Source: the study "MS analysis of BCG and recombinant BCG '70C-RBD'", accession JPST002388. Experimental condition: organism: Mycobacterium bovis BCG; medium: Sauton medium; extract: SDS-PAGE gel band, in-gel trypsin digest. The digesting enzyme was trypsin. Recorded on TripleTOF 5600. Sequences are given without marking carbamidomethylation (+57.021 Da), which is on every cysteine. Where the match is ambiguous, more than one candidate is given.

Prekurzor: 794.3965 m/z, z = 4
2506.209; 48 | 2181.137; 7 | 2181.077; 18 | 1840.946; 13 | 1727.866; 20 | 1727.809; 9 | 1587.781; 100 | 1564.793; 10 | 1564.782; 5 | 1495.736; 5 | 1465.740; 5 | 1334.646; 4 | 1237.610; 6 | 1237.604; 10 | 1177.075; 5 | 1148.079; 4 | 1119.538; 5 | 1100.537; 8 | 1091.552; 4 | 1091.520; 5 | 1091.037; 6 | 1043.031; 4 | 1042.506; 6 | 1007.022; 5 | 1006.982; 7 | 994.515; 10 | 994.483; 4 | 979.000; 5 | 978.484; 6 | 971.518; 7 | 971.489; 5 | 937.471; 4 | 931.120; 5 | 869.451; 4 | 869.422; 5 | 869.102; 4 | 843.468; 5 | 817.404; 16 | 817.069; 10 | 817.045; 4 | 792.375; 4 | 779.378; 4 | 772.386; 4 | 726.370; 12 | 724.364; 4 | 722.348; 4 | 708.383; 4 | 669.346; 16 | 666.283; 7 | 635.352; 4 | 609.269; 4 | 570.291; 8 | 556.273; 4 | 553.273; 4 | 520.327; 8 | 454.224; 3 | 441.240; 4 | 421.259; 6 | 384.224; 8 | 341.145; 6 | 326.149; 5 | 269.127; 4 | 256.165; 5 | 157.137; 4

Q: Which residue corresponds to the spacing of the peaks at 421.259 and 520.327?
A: The gap equals 99.068 and corresponds to valine (V), which has a residue mass of 99.068.

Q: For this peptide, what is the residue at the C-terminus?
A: R = arginine.

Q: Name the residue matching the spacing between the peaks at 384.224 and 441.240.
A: The spacing comes out at 57.016. That corresponds to glycine (G), residue mass 57.021.

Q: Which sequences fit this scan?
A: LAAQGEVGPGGGPAGDLYVEVHEQAHDVFVR - almost certain

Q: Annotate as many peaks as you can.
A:
ion	m/z
p²⁺	1587.781
y24	2506.209
y14	1727.866
y19	2181.077
y23³⁺ M+1	817.404
b7	669.346
y15	1840.946
b8	726.370
y23³⁺	817.069
b6	570.291
y9	1100.537
y4	520.327
b4	384.224
y17²⁺	1006.982
y8	971.518
y19²⁺	1091.037
y16²⁺	978.484
y3	421.259
y18²⁺	1042.506
int. PAGD	341.145
y10	1237.610
y13	1564.782
y12	1465.740
y29²⁺	1495.736
y20²⁺	1119.538
y27³⁺	931.120
b3	256.165
a2	157.137
y5	635.352
y25³⁺	869.102
b16	1334.646
y12-H2O²⁺	724.364
y21²⁺	1148.079
b5	441.240
b12	994.483
b13	1091.552
int. GPGG	269.127
b11	937.471

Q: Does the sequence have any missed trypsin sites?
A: No.

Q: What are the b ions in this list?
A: b3, b4, b5, b6, b7, b8, b11, b12, b13 and b16.